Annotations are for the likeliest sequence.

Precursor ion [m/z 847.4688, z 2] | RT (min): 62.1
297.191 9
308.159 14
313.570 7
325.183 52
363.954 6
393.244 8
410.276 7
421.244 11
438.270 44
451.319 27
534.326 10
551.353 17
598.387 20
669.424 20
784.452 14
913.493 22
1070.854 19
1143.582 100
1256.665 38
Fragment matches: 451.319 (y1) | 598.387 (y2) | 669.424 (y3) | 784.452 (y4) | 913.493 (y5) | 1143.582 (y7) | 1256.665 (y8) | 325.183 (b3) | 438.270 (b4) | 551.353 (b5) | 308.159 (b3-NH3) | 421.244 (b4-NH3) | 534.326 (b5-NH3) | 297.191 (a3) | 410.276 (a4)
Matches: {"NPLLITEEDAFK[TMTpro]": "secure, 99%"}
Chemical formula: C71[13C]7H125N15[15N]2O24
Matched intensity: 91%
Cleavages seen: 8 of 11
Observed mass: 1692.923 Da
Order taken from the database: N1-L3, T6-E7

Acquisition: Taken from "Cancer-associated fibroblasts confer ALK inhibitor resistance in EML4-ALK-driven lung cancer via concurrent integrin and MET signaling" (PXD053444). Derived from Homo sapiens. The proteins had been digested by trypsin. Measured on Q Exactive.